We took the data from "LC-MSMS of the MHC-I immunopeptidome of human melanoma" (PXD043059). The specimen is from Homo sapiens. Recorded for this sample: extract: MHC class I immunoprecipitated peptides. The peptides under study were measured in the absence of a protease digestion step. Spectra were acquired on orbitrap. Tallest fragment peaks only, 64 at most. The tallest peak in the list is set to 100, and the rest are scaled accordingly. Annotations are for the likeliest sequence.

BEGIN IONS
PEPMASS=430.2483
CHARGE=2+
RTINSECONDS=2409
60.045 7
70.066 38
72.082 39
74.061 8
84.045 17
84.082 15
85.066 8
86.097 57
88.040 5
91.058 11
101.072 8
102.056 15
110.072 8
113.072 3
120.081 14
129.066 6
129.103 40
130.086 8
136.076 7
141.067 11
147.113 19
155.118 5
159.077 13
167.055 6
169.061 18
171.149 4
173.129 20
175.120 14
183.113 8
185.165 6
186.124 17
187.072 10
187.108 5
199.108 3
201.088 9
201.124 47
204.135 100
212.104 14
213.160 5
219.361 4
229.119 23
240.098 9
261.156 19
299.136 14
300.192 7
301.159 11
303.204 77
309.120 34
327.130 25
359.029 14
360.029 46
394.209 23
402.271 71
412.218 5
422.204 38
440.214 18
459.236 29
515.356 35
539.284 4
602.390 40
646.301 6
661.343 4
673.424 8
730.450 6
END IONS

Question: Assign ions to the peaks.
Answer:
204.135 y2
303.204 y3
402.271 y4
86.097 Imm-L/I
201.124 SL internal
129.103 y1-H2O
602.390 y6
72.082 Imm-V
515.356 y5
327.130 b4-H2O
173.129 SL-CO internal
147.113 y1
440.214 b5-H2O
169.061 b2-H2O
186.124 y2-H2O
84.045 Imm-E-H2O
102.056 a1
84.082 Imm-K-NH3
159.077 a2
187.072 b2
240.098 b3-H2O
183.113 SL-H2O internal
673.424 y7
101.072 GA-CO internal
130.086 y1-NH3
300.192 SLV internal
60.045 Imm-S
730.450 y8
129.066 GA internal
185.165 LV-CO internal
187.108 y2-NH3
213.160 LV internal
539.284 b6-H2O

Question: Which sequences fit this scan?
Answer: EGASLVVGK 99%

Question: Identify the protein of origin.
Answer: Probable imidazolonepropionase (AMDHD1, Q96NU7), residues 38 to 46.

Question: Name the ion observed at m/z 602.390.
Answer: The peak at m/z 602.390 is the ion y6, which here means the last 6 residues (SLVVGK), charge 1+.

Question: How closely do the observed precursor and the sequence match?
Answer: The deviation from the calculated m/z of 430.2478 is +1.1 ppm.

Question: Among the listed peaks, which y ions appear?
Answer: y1, y2, y3, y4, y5, y6, y7 and y8.